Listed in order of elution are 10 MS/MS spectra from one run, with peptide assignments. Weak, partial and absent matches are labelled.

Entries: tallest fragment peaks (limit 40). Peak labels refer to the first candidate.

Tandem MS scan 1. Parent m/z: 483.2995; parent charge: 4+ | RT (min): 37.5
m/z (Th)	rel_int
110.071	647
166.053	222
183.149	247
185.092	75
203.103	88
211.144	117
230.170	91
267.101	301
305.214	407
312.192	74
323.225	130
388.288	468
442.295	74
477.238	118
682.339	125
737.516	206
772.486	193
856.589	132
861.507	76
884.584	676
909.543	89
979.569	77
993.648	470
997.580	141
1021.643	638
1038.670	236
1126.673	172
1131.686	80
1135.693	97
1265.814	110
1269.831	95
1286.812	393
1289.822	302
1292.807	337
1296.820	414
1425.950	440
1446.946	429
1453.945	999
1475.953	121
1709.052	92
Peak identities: 110.071: Imm-H, 166.053: y1, 183.149: int(PI-CO), 203.103: y2-CH4SO, 211.144: int(PI), 267.101: y2, 305.214: whole tag, 312.192: int(PIT), 477.238: y4, 737.516: b1, 856.589: a2, 884.584: b2, 909.543: y5, 993.648: a3, 1021.643: b3, 1425.950: a4, 1453.945: b4
Peptide: [TMTpro]-K[TMTpro]FHK[TMTpro]PITM[Oxidation]
Match probability: 99%
Calculated monoisotopic mass: 1929.1692 Da
Precursor error: -0.1 ppm
Explained intensity: 58%
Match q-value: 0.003

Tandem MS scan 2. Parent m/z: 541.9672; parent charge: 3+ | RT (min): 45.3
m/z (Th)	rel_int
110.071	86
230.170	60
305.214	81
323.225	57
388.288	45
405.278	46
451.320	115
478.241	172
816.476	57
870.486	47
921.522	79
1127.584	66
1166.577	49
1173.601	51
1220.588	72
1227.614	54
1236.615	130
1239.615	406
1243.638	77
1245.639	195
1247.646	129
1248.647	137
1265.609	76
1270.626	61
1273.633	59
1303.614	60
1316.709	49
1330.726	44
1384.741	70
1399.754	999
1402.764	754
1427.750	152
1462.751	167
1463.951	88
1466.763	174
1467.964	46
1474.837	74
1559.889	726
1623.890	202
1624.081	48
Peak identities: none
Peptide: no peptide assigned

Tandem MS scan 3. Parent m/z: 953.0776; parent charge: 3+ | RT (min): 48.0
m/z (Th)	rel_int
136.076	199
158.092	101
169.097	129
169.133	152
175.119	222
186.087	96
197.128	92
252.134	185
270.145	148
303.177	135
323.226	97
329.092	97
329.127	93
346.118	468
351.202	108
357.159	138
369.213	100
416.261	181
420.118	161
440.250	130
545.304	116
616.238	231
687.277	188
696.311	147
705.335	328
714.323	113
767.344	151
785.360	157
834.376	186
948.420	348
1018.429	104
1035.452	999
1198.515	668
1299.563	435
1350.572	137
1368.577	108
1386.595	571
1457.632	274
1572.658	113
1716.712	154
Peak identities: 136.076: Imm-Y, 158.092: a2, 169.097: int(PA), 169.133: int(PV-CO), 175.119: y1, 186.087: b2, 197.128: int(PV), 252.134: int(PAT-H2O), 270.145: int(PAT), 303.177: y2, 329.092: b3-NH3, 329.127: int(AC[Carbamidomethyl]P), 346.118: b3, 357.159: int(PVC[Carbamidomethyl]), 369.213: int(PATV), 416.261: y3, 420.118: int(C[Carbamidomethyl]GSD), 440.250: int(PATVA), 545.304: y4, 616.238: int(PVC[Carbamidomethyl]GSD), 696.311: b7-H2O, 705.335: y5, 714.323: b7, 767.344: b8-H2O, 785.360: b8, 834.376: y6, 948.420: y7, 1018.429: y8-NH3, 1035.452: y8, 1299.563: y10, 1368.577: y11-H2O, 1386.595: y11, 1457.632: y12, 1572.658: y13, 1716.712: y15
Peptide: NAC[Carbamidomethyl]PATVAPVC[Carbamidomethyl]GSDASTYSNEC[Carbamidomethyl]ELQR
Match probability: 99%
Calculated monoisotopic mass: 2856.2113 Da
Precursor error: -0.1 ppm
Explained intensity: 86%
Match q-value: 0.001

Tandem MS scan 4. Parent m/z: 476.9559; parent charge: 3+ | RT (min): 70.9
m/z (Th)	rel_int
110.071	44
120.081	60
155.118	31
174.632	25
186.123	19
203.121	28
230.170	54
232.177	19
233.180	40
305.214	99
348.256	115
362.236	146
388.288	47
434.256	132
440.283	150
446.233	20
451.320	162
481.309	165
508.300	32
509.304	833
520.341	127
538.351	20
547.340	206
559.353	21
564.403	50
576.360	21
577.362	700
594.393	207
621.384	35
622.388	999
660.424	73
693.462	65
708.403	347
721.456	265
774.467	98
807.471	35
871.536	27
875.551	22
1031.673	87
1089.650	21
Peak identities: 120.081: Imm-F, 305.214: whole tag, 362.236: b1, 451.320: y1, 481.309: a2, 509.304: b2, 520.341: y2, 559.353: y3-H2O, 577.362: y3, 594.393: a3, 622.388: b3, 693.462: a4, 708.403: y4, 721.456: b4, 807.471: y5
Peptide: [TMTpro]-GFLVMGS[Dehydrated]K[TMTpro]
Match probability: 90%
Calculated monoisotopic mass: 1427.8456 Da
Precursor error: +0.2 ppm
Explained intensity: 75%
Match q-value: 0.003

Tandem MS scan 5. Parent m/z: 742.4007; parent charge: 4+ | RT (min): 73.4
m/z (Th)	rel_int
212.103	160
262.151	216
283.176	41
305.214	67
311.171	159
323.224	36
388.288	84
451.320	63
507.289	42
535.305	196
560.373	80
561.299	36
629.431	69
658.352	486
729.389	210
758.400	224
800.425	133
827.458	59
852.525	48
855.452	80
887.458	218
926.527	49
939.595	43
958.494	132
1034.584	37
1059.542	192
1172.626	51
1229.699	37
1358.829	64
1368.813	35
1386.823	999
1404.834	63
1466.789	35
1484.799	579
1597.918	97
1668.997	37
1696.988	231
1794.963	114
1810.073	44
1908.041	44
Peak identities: 212.103: int(PN), 262.151: y2, 305.214: whole tag, 311.171: int(PNV), 535.305: b2, 561.299: y5, 629.431: int(PVK[TMTpro]), 658.352: y6, 729.389: y7, 758.400: b5-H3PO4, 800.425: y8, 855.452: b6-H3PO4, 887.458: y9, 939.595: int(PVK[TMTpro]PNV), 958.494: y10, 1059.542: y11, 1172.626: y12, 1386.823: b8-H3PO4, 1466.789: b8-H2O, 1484.799: b8, 1597.918: b10-H3PO4, 1696.988: b11-H3PO4, 1794.963: b11, 1810.073: b12-H3PO4, 1908.041: b12
Peptide: [TMTpro]-TEPGS[Phospho]PVK[TMTpro]PNVLTASAAPLADSR
Match probability: 95%
Calculated monoisotopic mass: 2965.5771 Da
Precursor error: -1.1 ppm
Explained intensity: 86%
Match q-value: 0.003

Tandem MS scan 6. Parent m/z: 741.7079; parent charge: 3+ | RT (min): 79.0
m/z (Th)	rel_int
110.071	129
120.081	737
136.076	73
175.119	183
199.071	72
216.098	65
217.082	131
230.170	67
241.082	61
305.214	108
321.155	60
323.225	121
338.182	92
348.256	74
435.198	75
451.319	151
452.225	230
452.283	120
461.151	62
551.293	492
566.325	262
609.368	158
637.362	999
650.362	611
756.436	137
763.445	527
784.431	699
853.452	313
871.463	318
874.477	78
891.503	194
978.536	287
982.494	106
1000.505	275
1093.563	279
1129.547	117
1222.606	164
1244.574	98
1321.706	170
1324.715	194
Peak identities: 120.081: Imm-F, 136.076: Imm-Y, 175.119: y1, 199.071: int(SE-H2O), 216.098: int(SQ), 217.082: int(SE), 305.214: whole tag, 321.155: y2-NH3, 338.182: y2, 435.198: y3-NH3, 452.225: y3, 452.283: b1, 461.151: int(SEED), 551.293: y4, 566.325: b3, 609.368: a4, 637.362: b4, 650.362: y5, 756.436: a5, 763.445: y6, 784.431: b5, 853.452: b6-H2O, 871.463: b6, 874.477: y7-NH3, 891.503: y7, 978.536: y8, 982.494: b7-H2O, 1000.505: b7, 1093.563: y9, 1129.547: b8, 1222.606: y10, 1244.574: b9
Peptide: [TMTpro]-FGGAFSEEDSQLVVNYR as its M+1 isotope
Match probability: 99%
Calculated monoisotopic mass: 2221.0976 Da
Explained intensity: 89%
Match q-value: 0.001

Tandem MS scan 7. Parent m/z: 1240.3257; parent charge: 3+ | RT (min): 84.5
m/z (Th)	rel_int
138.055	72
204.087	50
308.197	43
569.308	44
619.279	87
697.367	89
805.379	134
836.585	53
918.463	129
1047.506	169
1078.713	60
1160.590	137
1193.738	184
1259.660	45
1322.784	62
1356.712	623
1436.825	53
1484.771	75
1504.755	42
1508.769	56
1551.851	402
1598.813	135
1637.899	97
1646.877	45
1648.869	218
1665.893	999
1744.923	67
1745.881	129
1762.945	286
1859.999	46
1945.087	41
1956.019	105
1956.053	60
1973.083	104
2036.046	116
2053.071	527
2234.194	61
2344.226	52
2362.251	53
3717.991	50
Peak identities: 308.197: int(PPI), 569.308: int(PPIFN), 619.279: y5, 697.367: int(PPIFNQ), 805.379: y7, 836.585: b2, 918.463: y8, 1047.506: y9, 1078.713: b4, 1160.590: y10, 1193.738: b5, 1259.660: y11, 1322.784: b6, 1356.712: y12, 1436.825: b7, 1484.771: y13, 1551.851: b8, 1598.813: y14, 1637.899: a9, 1648.869: b9-NH3, 1665.893: b9, 1744.923: b10-H2O, 1745.881: y15, 1762.945: b10, 1859.999: b11, 1945.087: a12, 1956.019: y17, 1956.053: b12-NH3, 1973.083: b12, 2036.046: y18-NH3, 2053.071: y18, 2234.194: b14, 2344.226: b15-H2O, 2362.251: b15
Peptide: [TMTpro]-VK[TMTpro]LEDENDNPPIFNQPVIELSVSENNR as its M+1 isotope
Match probability: 99%
Calculated monoisotopic mass: 3716.9507 Da
Explained intensity: 95%
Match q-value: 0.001

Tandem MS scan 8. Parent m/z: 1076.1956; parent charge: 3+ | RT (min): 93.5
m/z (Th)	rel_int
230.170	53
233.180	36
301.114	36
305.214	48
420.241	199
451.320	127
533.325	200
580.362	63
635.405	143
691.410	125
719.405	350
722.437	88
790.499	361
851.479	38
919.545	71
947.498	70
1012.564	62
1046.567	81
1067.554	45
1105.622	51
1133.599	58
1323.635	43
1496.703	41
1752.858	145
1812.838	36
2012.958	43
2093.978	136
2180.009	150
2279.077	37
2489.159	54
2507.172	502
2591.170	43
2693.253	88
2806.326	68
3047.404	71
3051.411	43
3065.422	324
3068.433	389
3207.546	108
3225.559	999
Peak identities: 305.214: whole tag, 420.241: b1, 451.320: y1, 533.325: b2, 635.405: y3, 691.410: a3, 719.405: b3, 722.437: y4, 851.479: y5, 947.498: b5, 1046.567: b6, 1067.554: y7, 1133.599: b7, 1496.703: b10, 1812.838: b13, 2012.958: b15, 2093.978: y16
Peptide: [TMTpro]-DLWPMVSPEDTQSLSFSEESPSK[TMTpro] with a sodium ion in place of a proton (+21.982 Da); the site is not settled
Match probability: 90%

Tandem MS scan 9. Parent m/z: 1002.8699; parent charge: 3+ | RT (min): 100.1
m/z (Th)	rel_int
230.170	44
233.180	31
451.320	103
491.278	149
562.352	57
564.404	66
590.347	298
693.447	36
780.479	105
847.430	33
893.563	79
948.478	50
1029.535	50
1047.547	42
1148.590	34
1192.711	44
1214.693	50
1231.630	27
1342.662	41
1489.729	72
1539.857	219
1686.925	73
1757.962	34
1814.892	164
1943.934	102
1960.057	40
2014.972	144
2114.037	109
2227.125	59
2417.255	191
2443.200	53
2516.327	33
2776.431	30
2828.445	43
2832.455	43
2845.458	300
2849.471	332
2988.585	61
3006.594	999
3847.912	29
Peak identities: 451.320: y1, 491.278: b2, 562.352: a3, 564.404: y2, 590.347: b3, 693.447: y3, 780.479: y4, 847.430: b5, 893.563: y5, 948.478: b6, 1029.535: b7-H2O, 1047.547: b7, 1148.590: b8, 1192.711: y8, 1231.630: b9-H2O, 1539.857: y11, 1686.925: y12, 1757.962: y13, 1814.892: b14, 1943.934: b15, 1960.057: y15, 2014.972: b16, 2114.037: b17, 2227.125: b18, 2417.255: y19, 2443.200: b20, 2516.327: y20, 3006.594: p
Peptide: [TMTpro]-GEVPC[Carbamidomethyl]TVTTAFPLDEAVLSELK[TMTpro] with a sodium ion in place of a proton (+21.982 Da); the site is not settled
Match probability: 90%

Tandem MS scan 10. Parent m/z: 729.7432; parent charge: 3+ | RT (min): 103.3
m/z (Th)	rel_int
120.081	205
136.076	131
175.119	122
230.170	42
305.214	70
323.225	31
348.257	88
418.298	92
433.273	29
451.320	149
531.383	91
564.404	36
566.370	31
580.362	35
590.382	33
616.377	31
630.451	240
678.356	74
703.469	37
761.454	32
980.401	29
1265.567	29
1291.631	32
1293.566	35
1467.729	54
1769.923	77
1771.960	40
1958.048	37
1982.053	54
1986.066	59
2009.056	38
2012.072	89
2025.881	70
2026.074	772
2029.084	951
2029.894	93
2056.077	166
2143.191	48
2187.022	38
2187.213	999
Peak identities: 120.081: Imm-F, 175.119: y1, 305.214: whole tag, 418.298: b1, 590.382: b3, 616.377: y5, 703.469: b4, 1467.729: y13-NH3, 1769.923: y16, 1771.960: b14, 2187.213: p
Peptide: [TMTpro]-IATIPAFGTIMETVIQR with a sodium ion in place of a proton (+21.982 Da); the site is not settled
Match probability: 40%

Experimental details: Sample origin: Rattus norvegicus. Conditions of this sample: material: hippocampus; time: aged (70 weeks old at start); tmt mix: ethanol gavage and water gavage rats; fraction: 23. For digestion, trypsin was used. Acquisition instrument: Q Exactive HF.